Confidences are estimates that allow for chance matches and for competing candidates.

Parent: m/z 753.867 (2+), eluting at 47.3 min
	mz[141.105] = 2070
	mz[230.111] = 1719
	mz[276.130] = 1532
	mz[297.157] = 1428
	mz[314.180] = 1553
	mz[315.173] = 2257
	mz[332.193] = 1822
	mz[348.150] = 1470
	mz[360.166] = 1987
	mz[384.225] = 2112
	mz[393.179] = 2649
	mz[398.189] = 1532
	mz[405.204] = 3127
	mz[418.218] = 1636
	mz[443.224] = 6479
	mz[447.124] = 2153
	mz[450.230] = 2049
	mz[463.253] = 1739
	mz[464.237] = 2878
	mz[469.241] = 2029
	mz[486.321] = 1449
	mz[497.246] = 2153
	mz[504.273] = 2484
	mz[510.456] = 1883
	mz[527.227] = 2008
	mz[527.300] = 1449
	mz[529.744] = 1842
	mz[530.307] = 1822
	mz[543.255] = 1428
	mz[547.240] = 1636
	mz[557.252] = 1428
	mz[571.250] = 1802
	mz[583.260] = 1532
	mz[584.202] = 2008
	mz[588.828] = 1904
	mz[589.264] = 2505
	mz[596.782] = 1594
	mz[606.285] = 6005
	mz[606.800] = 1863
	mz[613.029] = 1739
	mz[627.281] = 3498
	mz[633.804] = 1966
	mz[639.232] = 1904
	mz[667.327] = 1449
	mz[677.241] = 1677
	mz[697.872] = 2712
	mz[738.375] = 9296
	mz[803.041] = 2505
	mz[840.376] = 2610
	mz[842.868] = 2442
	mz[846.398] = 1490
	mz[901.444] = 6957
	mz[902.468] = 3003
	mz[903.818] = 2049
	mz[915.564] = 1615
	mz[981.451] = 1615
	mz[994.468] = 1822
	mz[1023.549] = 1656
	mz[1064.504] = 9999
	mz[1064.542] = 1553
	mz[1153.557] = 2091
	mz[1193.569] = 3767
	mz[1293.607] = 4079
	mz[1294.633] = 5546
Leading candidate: (cam)-GVTQYYAYVTER
Conf.: fair
Alternatives: nothing close
Precursor neutral mass: 1505.719 Da
What each peak is: 297.157 -> b3-H2O, 405.204 -> y3, 443.224 -> b4, 504.273 -> y4, 589.264 -> b5-NH3, 596.782 -> y9^2, 606.285 -> b5, 667.327 -> y5, 738.375 -> y6, 840.376 -> b7, 901.444 -> y7, 1064.504 -> y8, 1293.607 -> y10

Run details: The biological source of the sample is Homo sapiens. The sample: strain: FreeStyle 293-F; material: cells; treatment: biotinylated GCGR agonist; dose: 1 µM; time: 10 min. The peptides result from digestion with trypsin.